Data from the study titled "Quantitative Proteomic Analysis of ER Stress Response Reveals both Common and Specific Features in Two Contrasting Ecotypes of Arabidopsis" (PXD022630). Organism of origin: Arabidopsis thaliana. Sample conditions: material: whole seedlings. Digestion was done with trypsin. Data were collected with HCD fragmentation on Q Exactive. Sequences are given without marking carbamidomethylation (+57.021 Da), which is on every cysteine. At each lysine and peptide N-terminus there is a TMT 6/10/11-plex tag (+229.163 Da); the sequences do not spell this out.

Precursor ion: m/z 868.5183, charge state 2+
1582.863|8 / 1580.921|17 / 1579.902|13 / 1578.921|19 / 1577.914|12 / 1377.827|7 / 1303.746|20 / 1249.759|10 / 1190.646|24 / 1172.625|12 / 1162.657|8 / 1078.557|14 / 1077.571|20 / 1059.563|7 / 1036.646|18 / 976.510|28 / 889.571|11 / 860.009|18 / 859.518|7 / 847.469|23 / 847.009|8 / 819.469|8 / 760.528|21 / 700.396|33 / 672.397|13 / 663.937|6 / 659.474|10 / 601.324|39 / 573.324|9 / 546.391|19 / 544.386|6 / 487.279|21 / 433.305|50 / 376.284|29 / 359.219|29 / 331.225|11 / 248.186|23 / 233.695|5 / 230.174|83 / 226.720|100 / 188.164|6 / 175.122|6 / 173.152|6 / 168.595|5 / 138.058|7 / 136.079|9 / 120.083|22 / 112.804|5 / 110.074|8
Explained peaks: y1 376.28, y2 433.31, y3 546.39, y4 659.47, y5 760.53, y6 889.57, y7 1036.65, y9 1249.76, y10 1377.83, b1 359.22, b2 487.28, b3 601.32, b4 700.40, b5 847.47, b6 976.51, b7 1077.57, b8 1190.65, b9 1303.75, b8-H2O 1172.63, a1 331.23, a3 573.32, a4 672.40, a5 819.47, a8 1162.66, precursor-H2O^2+ 859.52, precursor-NH3^2+ 860.01, Imm-F 120.08, tag ion 230.17, b7 isotope 1078.56
Ranking:
1) EQNVFETLIGK | very strong, 99%
Modified residues: only the fixed ones
Formula: C73[13C]8H132N16[15N]2O23
Calculated monoisotopic mass: 1734.9922 Da
Precursor error: +17.2 ppm
Intensity explained: 69%
Cleavages seen: 10 of 10
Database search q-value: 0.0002